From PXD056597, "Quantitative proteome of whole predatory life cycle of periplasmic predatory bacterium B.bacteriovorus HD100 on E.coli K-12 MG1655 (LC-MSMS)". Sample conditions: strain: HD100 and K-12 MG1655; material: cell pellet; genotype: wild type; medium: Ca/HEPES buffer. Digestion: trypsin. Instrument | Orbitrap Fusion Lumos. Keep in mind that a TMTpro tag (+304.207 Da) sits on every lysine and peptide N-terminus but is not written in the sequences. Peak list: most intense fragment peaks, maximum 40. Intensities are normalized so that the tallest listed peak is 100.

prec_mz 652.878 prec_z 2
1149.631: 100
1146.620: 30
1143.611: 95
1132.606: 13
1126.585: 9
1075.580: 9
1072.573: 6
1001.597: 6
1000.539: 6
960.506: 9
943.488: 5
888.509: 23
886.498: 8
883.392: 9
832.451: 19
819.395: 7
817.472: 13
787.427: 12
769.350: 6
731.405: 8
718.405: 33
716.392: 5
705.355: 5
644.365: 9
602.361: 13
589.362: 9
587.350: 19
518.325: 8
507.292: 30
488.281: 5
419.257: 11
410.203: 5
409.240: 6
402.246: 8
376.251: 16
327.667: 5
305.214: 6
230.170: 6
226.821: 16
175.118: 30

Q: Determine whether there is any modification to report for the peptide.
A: No modifications to list.

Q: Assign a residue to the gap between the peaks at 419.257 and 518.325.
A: Peak-to-peak difference 99.068; matches valine (V), residue mass 99.068.

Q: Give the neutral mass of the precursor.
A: The expression (m/z − 1.00728) × 2 evaluates to 1303.741 Da.

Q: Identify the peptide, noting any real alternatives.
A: {"NVAEVALER": "99%"}

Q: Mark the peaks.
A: 718.405 -> b4; 175.118 -> y1; 888.509 -> b6; 587.350 -> y5; 817.472 -> b5; 787.427 -> y7; 419.257 -> b1; 589.362 -> b3; 644.365 -> parent-NH3++; 518.325 -> b2; 886.498 -> y8; 1001.597 -> b7; 305.214 -> whole tag; 716.392 -> y6; 488.281 -> y4

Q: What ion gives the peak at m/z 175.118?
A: Identity of m/z 175.118: y1 - the last residue (R), charge 1+.